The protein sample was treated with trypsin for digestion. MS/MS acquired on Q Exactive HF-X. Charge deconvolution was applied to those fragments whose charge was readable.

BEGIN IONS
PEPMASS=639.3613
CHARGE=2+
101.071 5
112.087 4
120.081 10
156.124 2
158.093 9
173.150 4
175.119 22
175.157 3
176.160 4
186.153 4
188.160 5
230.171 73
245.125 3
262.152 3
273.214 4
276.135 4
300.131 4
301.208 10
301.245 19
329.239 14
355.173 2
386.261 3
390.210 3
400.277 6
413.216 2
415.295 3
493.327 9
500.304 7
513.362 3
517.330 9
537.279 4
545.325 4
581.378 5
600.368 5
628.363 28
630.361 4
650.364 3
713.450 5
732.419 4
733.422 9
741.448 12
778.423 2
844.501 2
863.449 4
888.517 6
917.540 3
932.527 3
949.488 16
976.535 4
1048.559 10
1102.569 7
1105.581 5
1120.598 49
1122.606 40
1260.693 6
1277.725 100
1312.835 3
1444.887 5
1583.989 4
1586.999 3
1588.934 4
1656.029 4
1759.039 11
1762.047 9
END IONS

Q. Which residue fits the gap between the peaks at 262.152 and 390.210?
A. They sit 128.058 apart, and that matches glutamine (Q) (residue mass 128.059).

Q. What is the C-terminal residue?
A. Arginine, R.

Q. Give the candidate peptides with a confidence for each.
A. {"(+229.16)-VGNQIFQSR": 0.99}

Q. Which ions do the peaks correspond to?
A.
1277.725,precursor
230.171,whole tag
628.363,b4
175.119,y1
301.245,a1
949.488,y8
329.239,b1
741.448,b5
120.081,imm(F)
158.093,y1-NH3
500.304,b3
888.517,b6
600.368,a4
101.071,imm(Q)
713.450,a5
112.087,imm(R-NH3)
300.131,GNQ internal
537.279,y4
630.361,precursor-H2O 2+
245.125,y2-NH3
650.364,y5
262.152,y2
386.261,b2
390.210,y3
413.216,GNQI internal
778.423,y6